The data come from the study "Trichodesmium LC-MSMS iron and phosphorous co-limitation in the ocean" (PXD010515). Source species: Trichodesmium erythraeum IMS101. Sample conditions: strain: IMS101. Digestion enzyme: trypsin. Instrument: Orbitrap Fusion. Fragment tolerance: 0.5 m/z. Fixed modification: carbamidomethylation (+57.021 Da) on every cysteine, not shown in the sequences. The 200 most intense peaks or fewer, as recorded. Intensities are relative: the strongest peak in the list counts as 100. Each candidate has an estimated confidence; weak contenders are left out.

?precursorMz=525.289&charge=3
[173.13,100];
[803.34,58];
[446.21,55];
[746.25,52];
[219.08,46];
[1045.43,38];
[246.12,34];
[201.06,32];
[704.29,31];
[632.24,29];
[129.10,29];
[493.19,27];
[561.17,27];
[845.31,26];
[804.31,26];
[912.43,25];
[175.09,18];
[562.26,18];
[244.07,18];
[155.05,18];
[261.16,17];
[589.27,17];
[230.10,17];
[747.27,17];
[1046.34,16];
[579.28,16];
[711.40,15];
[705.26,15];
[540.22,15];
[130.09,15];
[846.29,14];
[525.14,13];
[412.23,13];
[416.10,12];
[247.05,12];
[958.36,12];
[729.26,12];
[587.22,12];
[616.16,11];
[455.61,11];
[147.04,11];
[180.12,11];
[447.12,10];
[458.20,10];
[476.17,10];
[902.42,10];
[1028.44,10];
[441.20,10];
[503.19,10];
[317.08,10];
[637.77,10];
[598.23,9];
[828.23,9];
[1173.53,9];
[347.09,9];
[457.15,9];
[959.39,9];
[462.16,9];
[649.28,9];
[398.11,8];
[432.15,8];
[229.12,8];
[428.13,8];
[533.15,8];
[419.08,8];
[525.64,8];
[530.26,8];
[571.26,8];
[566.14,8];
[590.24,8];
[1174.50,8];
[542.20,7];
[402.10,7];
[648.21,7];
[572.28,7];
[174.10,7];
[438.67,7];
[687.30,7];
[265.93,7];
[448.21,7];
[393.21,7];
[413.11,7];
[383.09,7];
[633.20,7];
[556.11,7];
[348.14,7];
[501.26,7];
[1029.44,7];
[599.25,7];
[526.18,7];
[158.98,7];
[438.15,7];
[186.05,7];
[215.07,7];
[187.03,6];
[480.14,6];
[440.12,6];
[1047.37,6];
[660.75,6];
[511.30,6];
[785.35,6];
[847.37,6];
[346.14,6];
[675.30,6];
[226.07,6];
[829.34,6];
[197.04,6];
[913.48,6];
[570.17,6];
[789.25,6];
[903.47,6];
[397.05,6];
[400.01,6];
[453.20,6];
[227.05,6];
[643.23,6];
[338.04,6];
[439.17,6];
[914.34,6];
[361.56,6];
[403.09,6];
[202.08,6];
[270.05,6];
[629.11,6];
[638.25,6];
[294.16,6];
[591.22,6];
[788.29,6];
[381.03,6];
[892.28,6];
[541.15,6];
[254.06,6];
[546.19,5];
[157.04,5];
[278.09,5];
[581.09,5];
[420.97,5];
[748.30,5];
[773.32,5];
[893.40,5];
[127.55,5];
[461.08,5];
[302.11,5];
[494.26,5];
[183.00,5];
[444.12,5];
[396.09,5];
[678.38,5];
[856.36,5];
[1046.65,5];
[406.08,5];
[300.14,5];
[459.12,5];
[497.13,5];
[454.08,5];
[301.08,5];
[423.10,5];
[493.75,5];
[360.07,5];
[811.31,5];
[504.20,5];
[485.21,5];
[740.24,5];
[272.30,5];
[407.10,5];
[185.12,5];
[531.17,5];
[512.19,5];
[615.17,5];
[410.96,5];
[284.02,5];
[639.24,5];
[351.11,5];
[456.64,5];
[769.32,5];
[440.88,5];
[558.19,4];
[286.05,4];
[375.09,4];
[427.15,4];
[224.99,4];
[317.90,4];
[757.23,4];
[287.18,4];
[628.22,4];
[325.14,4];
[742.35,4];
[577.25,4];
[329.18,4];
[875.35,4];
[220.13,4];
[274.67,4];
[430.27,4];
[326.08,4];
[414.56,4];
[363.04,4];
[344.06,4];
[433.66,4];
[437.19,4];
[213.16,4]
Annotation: 175.09 = y1 +R, 246.12 = y2 +A, 446.21 = y4 +AE, 561.17 = y5 +D, 632.24 = y6 +A, 746.25 = y7 +N, 845.31 = y8 +V, 958.36 = y9 +I, 1045.43 = y10 +S, 1173.53 = y11 +K, 587.22 = y11++, 637.77 = y12++ +T, 201.06 = b2 +SI, 300.14 = b3 +V, 229.12 = y2-NH3, 428.13 = y4-H2O, 1028.44 = y10-NH3, 711.40 = b7-H2O, 173.13 = a2, 729.26 = y7-NH3 or b7, 447.12 = y4 M+1, 633.20 = y6 M+1, 747.27 = y7 M+1, 846.29 = y8 M+1, 959.39 = y9 M+1, 1029.44 = y10-NH3 M+1, 1046.34 = y10 M+1, 1174.50 = y11 M+1
Putative peptide: SIVTKSIVNADAEAR (0.99)
Matched intensity: 30%
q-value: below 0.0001